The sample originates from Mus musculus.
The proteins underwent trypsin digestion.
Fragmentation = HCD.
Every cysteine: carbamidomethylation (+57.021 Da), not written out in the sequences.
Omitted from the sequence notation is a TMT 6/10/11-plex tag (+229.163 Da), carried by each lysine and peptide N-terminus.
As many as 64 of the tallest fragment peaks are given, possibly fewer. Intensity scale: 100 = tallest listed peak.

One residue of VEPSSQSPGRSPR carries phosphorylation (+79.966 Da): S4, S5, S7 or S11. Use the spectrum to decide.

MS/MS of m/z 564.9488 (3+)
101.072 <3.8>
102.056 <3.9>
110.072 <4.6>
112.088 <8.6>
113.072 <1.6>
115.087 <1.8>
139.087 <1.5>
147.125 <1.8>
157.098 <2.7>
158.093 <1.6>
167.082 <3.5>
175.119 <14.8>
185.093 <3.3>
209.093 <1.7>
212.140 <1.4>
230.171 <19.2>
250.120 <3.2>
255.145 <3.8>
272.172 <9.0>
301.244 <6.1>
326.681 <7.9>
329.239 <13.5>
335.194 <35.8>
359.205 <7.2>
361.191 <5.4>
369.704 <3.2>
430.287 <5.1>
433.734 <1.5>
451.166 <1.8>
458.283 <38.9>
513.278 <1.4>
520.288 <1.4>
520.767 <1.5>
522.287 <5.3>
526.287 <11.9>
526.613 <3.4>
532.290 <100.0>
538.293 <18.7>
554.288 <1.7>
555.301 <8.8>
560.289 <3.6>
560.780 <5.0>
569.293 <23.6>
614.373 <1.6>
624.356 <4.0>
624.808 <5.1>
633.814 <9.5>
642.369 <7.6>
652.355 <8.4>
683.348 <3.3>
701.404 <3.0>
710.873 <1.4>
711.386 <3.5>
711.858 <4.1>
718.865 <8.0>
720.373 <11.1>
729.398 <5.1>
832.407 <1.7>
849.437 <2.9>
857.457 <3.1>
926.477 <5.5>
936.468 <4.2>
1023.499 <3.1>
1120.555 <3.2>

The modification is assigned to S7: VEPSSQS[Phospho]PGRSPR. b5 at 729.398 and b6 at 857.457 can be explained by S7 but not by S5. Ion evidence (b4 at 642.369, b5 at 729.398 and b6 at 857.457) fits S7, not S4. Supporting ion data: y6++ at 335.194 and y3 at 359.205. Fit: S7, not S11.

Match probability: 0.99
Ions assigned: precursor-H3PO4+++ 532.290, b2 458.283, y6++ 335.194, y11-H3PO4++ 569.293, tag ion 230.171, y1 175.119, b1 329.239, y12-H3PO4++ 633.814, y2 272.172, y5-NH3 555.301, immonium R-NH3 112.088, y6-NH3 652.355, y6-NH3++ 326.681, b4 642.369, y3 359.205, a1 301.244, b7-H3PO4 926.477, a2 430.287, b5 729.398, b4-H2O 624.356, immonium E 102.056, immonium Q 101.072, y2-NH3 255.145, b5-H2O 711.386, int. PS-H2O 167.082, int. PS 185.093, y7-H3PO4++ 369.704, b6 857.457, a5 701.404, int. PS-CO 157.098, y1-NH3 158.093, a4 614.373, y8-H3PO4++ 433.734, y10-H3PO4++ 520.767, b12-H3PO4++ 710.873